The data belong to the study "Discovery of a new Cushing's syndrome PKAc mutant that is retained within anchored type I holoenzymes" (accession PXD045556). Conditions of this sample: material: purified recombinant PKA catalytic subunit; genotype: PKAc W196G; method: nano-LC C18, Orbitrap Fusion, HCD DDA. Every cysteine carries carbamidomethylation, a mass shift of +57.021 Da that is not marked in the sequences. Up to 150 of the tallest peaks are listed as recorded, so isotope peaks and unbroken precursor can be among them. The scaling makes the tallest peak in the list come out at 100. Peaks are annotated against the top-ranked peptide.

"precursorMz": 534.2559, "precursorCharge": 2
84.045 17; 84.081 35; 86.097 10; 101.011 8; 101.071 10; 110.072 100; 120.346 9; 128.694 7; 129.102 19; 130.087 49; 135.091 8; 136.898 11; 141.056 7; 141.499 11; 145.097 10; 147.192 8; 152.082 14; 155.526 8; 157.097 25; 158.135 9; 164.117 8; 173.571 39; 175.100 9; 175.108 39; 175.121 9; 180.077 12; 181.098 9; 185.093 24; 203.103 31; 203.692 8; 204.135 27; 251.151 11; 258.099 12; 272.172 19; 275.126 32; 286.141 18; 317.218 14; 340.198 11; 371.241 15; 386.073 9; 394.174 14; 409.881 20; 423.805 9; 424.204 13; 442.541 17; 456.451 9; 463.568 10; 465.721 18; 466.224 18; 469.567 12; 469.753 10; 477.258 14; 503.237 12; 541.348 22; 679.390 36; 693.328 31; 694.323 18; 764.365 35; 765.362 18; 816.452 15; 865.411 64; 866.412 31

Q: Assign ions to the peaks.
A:
204.135	y2 +GK
317.218	y3 +L
693.328	y6 +CES
764.365	y7 +A
865.411	y8 +T
203.103	b2 +TT
129.102	y1-H2O
130.087	y1-NH3
424.204	y8-H2O 2+
185.093	b2-H2O
286.141	b3-H2O
175.108	a2
84.045	imm(E-H2O)
84.081	imm(K-NH3)
86.097	imm(L/I)
694.323	y6 M+1
765.362	y7 M+1
866.412	y8 M+1

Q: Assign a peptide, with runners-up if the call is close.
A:
1. TTTACESLGK - high

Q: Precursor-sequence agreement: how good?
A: The mass error is +0.7 ppm, as the calculated m/z is 534.2555.

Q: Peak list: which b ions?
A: b2.